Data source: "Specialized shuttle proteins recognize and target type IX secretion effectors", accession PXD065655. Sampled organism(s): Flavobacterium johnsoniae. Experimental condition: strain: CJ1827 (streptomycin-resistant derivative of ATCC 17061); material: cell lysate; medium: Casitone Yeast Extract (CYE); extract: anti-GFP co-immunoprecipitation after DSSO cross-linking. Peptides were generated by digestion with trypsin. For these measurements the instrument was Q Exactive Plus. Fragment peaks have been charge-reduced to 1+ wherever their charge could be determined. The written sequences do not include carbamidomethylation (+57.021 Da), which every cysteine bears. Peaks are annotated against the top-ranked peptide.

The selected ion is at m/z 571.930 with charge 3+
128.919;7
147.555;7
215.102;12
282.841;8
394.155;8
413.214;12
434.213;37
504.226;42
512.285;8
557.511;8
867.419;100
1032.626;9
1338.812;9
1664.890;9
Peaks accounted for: y3 +HEK = 413.214, y4 +V = 512.285, y7 +PEE = 867.419, y7 2+ = 434.213, b2 +VD = 215.102
What it could be: {"VDKENCTPEEVHEK": 0.90}
Modifications: only the fixed ones; Molecular formula: C70H112N20O28S; Calculated mass: 1712.7676 Da; Cleavages seen: 4 of 13; Protein match: Large ribosomal subunit assembly factor BipA (bipA, A0A1M5JGF5); Protein positions: 129-142; Order not fixed by the main ion series: V1-D2, K3-T7, P8-E10, H12-K14